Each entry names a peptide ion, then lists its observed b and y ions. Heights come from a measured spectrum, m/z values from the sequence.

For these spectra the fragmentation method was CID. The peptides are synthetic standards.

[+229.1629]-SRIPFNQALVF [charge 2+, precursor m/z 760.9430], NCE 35
473.303 -> 30 b2+
536.809 -> 90 b7++
572.327 -> 390 b8++
586.387 -> 30 b3+
628.869 -> 1000 b9++
678.404 -> 900 b10++
830.509 -> 10 b5+
935.499 -> 10 y8+
944.552 -> 20 b6+
1072.610 -> 20 b7+
1143.647 -> 40 b8+
1256.731 -> 50 b9+

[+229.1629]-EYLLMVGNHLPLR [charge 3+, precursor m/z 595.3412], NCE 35
175.119 -> 80 y1+
288.203 -> 40 y2+
318.203 -> 210 y5++
359.213 -> 90 b1+
385.256 -> 940 y3+
403.735 -> 270 y7++
453.269 -> 340 y8++
498.340 -> 620 y4+
522.276 -> 120 b2+
631.874 -> 50 y11++
635.360 -> 690 b3+
643.842 -> 730 b9++
700.384 -> 440 b10++
713.405 -> 50 y12++
748.444 -> 860 b4+
749.442 -> 1000 y6+
805.452 -> 150 b12++
806.463 -> 780 y7+
879.485 -> 430 b5+
905.532 -> 190 y8+
978.553 -> 110 b6+
1035.575 -> 40 b7+
1036.572 -> 130 y9+
1149.618 -> 90 b8+

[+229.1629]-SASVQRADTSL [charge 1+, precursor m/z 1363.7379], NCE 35
475.271 -> 20 b3+
574.340 -> 30 b4+
702.398 -> 50 b5+
858.500 -> 70 b6+
889.474 -> 10 y8+
929.537 -> 40 b7+
976.506 -> 20 y9+
1044.564 -> 1000 b8+
1047.543 -> 20 y10+
1145.611 -> 40 b9+
1232.643 -> 60 b10+

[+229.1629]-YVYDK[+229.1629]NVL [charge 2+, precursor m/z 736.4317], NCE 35
231.170 -> 20 y2+
345.213 -> 20 y3+
393.234 -> 290 b1+
492.302 -> 210 b2+
564.329 -> 170 b5++
621.350 -> 460 b6++
655.365 -> 100 b3+
670.884 -> 1000 b7++
702.471 -> 870 y4+
770.392 -> 840 b4+
817.498 -> 120 y5+
980.561 -> 290 y6+
1079.630 -> 260 y7+
1127.650 -> 10 b5+

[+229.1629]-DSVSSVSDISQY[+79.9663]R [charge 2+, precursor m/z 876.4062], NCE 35
345.197 -> 230 b1+
418.149 -> 30 y2+
432.229 -> 130 b2+
531.298 -> 200 b3+
546.207 -> 30 y3+
618.330 -> 130 b4+
633.239 -> 190 y4+
660.795 -> 10 y11++
704.311 -> 20 y12++
705.362 -> 160 b5+
746.323 -> 880 y5+
804.430 -> 240 b6+
861.350 -> 130 y6+
891.462 -> 60 b7+
948.382 -> 240 y7+
1006.489 -> 1000 b8+
1047.451 -> 80 y8+
1119.573 -> 210 b9+
1134.483 -> 130 y9+
1206.605 -> 70 b10+
1221.515 -> 240 y10+
1320.583 -> 60 y11+
1334.664 -> 50 b11+
1407.615 -> 210 y12+
1577.693 -> 70 b12+

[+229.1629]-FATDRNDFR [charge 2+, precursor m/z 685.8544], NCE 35
322.187 -> 750 y2+
377.239 -> 10 b1+
525.264 -> 40 b7++
551.257 -> 30 y4+
598.799 -> 60 b8++
664.350 -> 290 b4+
707.358 -> 110 y5+
820.451 -> 10 b5+
934.494 -> 10 b6+
1049.521 -> 1000 b7+
1196.590 -> 40 b8+

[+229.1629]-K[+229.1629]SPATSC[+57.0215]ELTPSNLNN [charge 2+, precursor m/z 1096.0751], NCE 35
587.428 -> 140 b1+
658.315 -> 390 y6+
660.355 -> 130 b8++
674.460 -> 120 b2+
716.897 -> 180 b9++
759.363 -> 170 y7+
767.421 -> 520 b10++
815.947 -> 50 b11++
842.550 -> 80 b4+
859.463 -> 110 b12++
872.447 -> 20 y8+
916.485 -> 440 b13++
943.598 -> 100 b5+
973.027 -> 630 b14++
1030.630 -> 690 b6+
1190.660 -> 30 b7+
1319.703 -> 140 b8+
1432.787 -> 340 b9+
1517.690 -> 80 y14+
1533.835 -> 1000 b10+
1604.722 -> 20 y15+
1717.919 -> 20 b12+

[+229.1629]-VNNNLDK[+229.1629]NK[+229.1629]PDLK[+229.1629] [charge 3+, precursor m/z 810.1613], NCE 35
329.239 -> 40 b1+
376.276 -> 90 y1+
443.282 -> 20 b2+
489.360 -> 490 y2+
529.852 -> 50 y5++
557.324 -> 40 b3+
586.874 -> 40 y6++
604.387 -> 10 y3+
628.872 -> 10 b7++
671.367 -> 60 b4+
685.893 -> 50 b8++
701.440 -> 270 y4+
765.503 -> 1000 y7++
784.451 -> 40 b5+
823.016 -> 30 y8++
864.522 -> 280 b9++
879.558 -> 40 y9++
899.478 -> 510 b6+
936.580 -> 30 y10++
970.562 -> 470 b11++
993.601 -> 60 y11++
1027.104 -> 40 b12++
1050.623 -> 200 y12++
1058.697 -> 70 y5+
1172.740 -> 20 y6+
1370.779 -> 20 b8+

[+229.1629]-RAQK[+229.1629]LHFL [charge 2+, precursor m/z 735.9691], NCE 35
386.271 -> 70 b1+
416.229 -> 50 y3+
457.308 -> 40 b2+
471.816 -> 90 b4++
528.358 -> 150 b5++
529.313 -> 40 y4+
585.367 -> 50 b3+
596.888 -> 810 b6++
670.422 -> 1000 b7++
886.571 -> 40 y5+
942.625 -> 50 b4+
1014.630 -> 30 y6+
1055.709 -> 120 b5+
1085.667 -> 100 y7+
1192.768 -> 20 b6+

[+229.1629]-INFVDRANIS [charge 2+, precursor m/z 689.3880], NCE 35
343.254 -> 192 b1+
457.297 -> 219 b2+
487.785 -> 274 b6++
523.303 -> 41 b7++
560.315 -> 918 y5+
580.325 -> 1000 b8++
604.366 -> 205 b3+
636.867 -> 973 b9++
675.342 -> 96 y6+
703.434 -> 260 b4+
774.410 -> 96 y7+
818.461 -> 973 b5+
921.479 -> 164 y8+
1035.522 -> 466 y9+
1045.599 -> 14 b7+
1159.642 -> 82 b8+